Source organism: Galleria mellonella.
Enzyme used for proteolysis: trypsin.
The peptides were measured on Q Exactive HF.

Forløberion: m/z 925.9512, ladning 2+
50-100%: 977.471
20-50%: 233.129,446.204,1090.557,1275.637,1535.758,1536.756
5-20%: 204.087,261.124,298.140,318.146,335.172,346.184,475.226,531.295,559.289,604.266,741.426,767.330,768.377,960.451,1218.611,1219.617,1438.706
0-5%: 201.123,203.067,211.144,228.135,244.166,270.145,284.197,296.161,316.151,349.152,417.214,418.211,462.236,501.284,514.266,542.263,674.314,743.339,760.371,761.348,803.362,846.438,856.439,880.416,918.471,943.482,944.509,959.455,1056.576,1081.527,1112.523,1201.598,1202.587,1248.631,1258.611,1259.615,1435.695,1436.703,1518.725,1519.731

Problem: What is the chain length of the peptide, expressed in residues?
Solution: Length: 16 residues.

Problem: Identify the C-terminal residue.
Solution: R (arginine).

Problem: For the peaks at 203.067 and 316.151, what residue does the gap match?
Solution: The gap comes to 113.084. The residue that fits is leucine or isoleucine (L/I), residue mass 113.084.

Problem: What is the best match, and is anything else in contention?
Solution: DSLPYGQLPLYEEGNR
How sure: secure

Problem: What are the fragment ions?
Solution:
y3+ 346.184
y4+ 475.226
y5+ 604.266
y6+ 767.330
y7+ 880.416
y8+ 977.471
y9+ 1090.557
y10+ 1218.611
y11+ 1275.637
y12+ 1438.706
y13+ 1535.758
y13++ 768.377
b2+ 203.067
b3+ 316.151
b7+ 761.348
y8-H2O+ 959.455
y8-NH3+ 960.451
y10-NH3+ 1201.598
y11-NH3+ 1258.611
y13-NH3+ 1518.725
b3-H2O+ 298.140
b7-H2O+ 743.339
internal-SL 201.123
internal-LP 211.144
internal-PY-CO 233.129
internal-PY 261.124
internal-PYG 318.146
internal-YGQ 349.152
internal-PYGQ 446.204
internal-YGQL 462.236
internal-PYGQL 559.289
y10+ isotope 1219.617
y11-NH3+ isotope 1259.615
y13-NH3+ isotope 1519.731
y13+ isotope 1536.756

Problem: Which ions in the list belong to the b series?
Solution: b2, b3 and b7.

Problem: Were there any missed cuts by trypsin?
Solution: Count: 0.